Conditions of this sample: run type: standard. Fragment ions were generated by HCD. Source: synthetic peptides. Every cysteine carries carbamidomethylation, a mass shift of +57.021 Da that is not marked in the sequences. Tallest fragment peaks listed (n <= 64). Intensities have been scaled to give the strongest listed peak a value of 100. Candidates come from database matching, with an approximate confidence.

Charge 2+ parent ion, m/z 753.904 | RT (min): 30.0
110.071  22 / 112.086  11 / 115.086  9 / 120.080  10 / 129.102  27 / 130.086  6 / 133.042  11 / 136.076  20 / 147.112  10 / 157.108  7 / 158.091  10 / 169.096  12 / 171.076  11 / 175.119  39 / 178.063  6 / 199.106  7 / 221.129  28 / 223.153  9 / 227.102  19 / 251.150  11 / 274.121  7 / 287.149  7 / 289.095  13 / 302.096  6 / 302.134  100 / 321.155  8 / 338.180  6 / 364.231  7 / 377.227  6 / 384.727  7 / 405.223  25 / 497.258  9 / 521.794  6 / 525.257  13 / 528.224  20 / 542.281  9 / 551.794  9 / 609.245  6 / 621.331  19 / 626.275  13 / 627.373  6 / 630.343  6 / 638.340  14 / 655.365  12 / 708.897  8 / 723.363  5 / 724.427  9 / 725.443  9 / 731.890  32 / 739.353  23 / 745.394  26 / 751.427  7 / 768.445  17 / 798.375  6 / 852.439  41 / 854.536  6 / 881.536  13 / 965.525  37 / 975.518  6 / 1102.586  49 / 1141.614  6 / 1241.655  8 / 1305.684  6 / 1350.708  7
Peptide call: TFRHLLLCQYR - high
PTMs: only the fixed ones
Chemical formula: C68H107N21O16S
Matched intensity: 62%
Bond coverage: 7 of 10
Peaks accounted for: {"y8": 1102.586, "y6": 852.439, "y1": 175.119, "y7": 965.525, "a2": 221.129, "precursor-17^2+": 745.394, "b3": 405.223, "y5": 739.353, "imm(H)": 110.071, "imm(Y)": 136.076, "y9-17^2+": 621.331, "b6": 768.445, "b5-17": 638.340, "b4-17": 525.257, "y4": 626.275, "int CQ": 289.095, "b7": 881.536, "b5": 655.365, "imm(C(cam))": 133.042, "imm(R-17)": 112.086, "int HL": 251.150, "imm(F)": 120.080, "y1-17": 158.091, "int HL-28": 223.153, "b4": 542.281, "y8^2+": 551.794, "y2-17": 321.155, "y9-17": 1241.655, "int HLL": 364.231, "b6-17": 751.427, "b6^2+": 384.727, "y1-18": 157.108, "int LC": 274.121, "y2": 338.180, "a5": 627.373, "y4-17": 609.245, "a3": 377.227}